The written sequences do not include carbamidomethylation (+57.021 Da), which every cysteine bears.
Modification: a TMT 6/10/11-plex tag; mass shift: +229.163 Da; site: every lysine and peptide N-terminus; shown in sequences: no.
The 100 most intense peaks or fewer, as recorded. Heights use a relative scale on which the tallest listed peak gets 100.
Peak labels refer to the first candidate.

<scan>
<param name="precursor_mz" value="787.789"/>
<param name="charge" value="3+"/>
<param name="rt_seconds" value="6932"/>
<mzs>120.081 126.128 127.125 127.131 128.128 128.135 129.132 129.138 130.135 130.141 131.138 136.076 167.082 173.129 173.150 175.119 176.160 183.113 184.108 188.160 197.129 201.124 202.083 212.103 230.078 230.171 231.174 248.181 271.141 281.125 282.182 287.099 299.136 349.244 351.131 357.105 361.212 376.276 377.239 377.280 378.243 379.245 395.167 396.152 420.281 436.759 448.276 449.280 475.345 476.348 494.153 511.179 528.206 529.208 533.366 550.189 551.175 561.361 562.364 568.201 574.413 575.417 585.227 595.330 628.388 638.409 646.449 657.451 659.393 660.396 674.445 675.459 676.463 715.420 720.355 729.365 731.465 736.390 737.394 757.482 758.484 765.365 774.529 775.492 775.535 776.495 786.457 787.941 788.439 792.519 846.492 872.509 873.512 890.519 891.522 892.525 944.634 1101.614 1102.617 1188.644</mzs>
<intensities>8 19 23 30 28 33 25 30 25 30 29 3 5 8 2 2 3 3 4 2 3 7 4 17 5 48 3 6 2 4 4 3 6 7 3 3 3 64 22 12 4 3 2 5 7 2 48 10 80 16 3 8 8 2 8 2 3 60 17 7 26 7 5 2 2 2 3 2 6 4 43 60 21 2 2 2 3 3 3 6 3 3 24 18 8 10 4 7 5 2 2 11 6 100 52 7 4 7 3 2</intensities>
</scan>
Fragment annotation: 376.276 -> y1 +K, 475.345 -> y2 +V, 574.413 -> y3 +V, 675.459 -> y4 +T, 774.529 -> y5 +V, 944.634 -> y7 +GL, 377.239 -> b1 +F, 448.276 -> b2 +A, 561.361 -> b3 +I, 674.445 -> b4 +L, 775.492 -> b5 +T, 890.519 -> b6 +D, 1101.614 -> b8 +PN, 1188.644 -> b9 +S, 657.451 -> y4-H2O, 757.482 -> b5-H2O, 872.509 -> b6-H2O, 349.244 -> a1, 420.281 -> a2, 533.366 -> a3, 646.449 -> a4, 173.129 -> internal-VT-CO, 183.113 -> internal-VT-H2O, 184.108 -> internal-PN-CO, 201.124 -> internal-VT, 202.083 -> internal-NS, 212.103 -> internal-PN, 230.078 -> internal-ND, 281.125 -> internal-PNS-H2O, 287.099 -> internal-NDG, 299.136 -> internal-PNS, 528.206 -> internal-PNSND, 585.227 -> internal-PNSNDG, 120.081 -> F immonium, 230.171 -> cleaved tag, 126.128 -> reporter ion, 127.125 -> reporter ion, 127.131 -> reporter ion, 128.128 -> reporter ion, 128.135 -> reporter ion, 129.132 -> reporter ion, 129.138 -> reporter ion, 130.135 -> reporter ion, 130.141 -> reporter ion, 131.138 -> reporter ion, 231.174 -> cleaved tag isotope, 377.280 -> y1 isotope, 378.243 -> b1 isotope, 449.280 -> b2 isotope, 476.348 -> y2 isotope, 529.208 -> internal-PNSND isotope, 562.364 -> b3 isotope, 575.417 -> y3 isotope, 676.463 -> y4 isotope, 758.484 -> b5-H2O isotope, 775.535 -> y5 isotope, 776.495 -> b5 isotope, 873.512 -> b6-H2O isotope, 891.522 -> b6 isotope, 892.525 -> b6 2nd isotope, 1102.617 -> b8 isotope
Suggested sequence: FAILTDPNSNDGLVTVVK
Confidence: very strong, 99%
Modifications: only the fixed ones; Calculated mass: 2360.3357 Da; Intensity explained: 90%; Bonds covered: 14 of 17; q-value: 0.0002; Source protein: Cadherin-2 (Cdh2, P15116); Position in protein: 431-448; Observed mass: 2360.345 Da

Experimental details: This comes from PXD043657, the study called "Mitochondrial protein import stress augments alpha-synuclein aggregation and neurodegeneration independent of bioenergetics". In terms of species, the sample is from Mus musculus. The sample: material: spinal cord, Triton X-100 insoluble fraction; extract: 0.5% Triton X-100 insoluble fraction. Digestion: trypsin. Data acquired on Orbitrap Fusion Lumos.